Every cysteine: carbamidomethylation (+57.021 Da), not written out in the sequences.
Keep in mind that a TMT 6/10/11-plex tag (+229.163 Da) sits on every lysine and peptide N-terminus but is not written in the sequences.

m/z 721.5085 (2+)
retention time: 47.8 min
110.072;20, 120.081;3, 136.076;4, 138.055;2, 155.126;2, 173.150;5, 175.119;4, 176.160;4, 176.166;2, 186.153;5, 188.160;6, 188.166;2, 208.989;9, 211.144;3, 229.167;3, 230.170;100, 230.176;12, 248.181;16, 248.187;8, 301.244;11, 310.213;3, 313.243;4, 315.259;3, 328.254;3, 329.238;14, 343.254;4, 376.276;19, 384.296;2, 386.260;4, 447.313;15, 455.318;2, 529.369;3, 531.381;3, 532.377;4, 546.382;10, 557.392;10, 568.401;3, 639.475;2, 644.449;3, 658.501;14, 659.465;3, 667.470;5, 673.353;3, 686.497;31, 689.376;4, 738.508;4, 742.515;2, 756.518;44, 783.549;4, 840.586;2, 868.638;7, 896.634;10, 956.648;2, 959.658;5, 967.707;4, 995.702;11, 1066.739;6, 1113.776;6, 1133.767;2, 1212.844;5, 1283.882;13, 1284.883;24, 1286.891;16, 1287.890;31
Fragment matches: intact tag at 230.170; a1 at 301.244; internal-PIV at 310.213; b1 at 329.238; y1 at 376.276; y2 at 447.313; y3 at 546.382; y6++ at 557.392; internal-KPI at 568.401; a2 at 658.501; y4 at 659.465; internal-KPIV at 667.470; b2 at 686.497; y5 at 756.518; b3 at 783.549; a4 at 868.638; b4 at 896.634; a5 at 967.707; b5 at 995.702; b6 at 1066.739; y6 at 1113.776
Rank 1: VKPIVAK
Conf.: very high
Other possibilities: none
Modified residues: only the fixed ones
Molecular formula: C60[13C]12H127N12[15N]3O14
Precursor error: +1.7 ppm
Share of listed intensity explained: 56%
Protein: Stalled ribosome sensor GCN1 (GCN1, Q92616)
Residues: 1337-1343
Species: Homo sapiens
Measured neutral mass: 1441.002 Da

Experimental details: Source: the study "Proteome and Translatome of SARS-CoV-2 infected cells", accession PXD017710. The sample derives from Homo sapiens. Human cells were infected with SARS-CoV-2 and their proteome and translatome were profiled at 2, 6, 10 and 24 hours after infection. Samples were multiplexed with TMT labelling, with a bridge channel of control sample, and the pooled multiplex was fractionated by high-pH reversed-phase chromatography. Recorded for this sample: run type: fraction series; material: cells; fraction: 8. The proteins had been digested by trypsin. Instrument used: Q Exactive HF. Fragmentation used: HCD.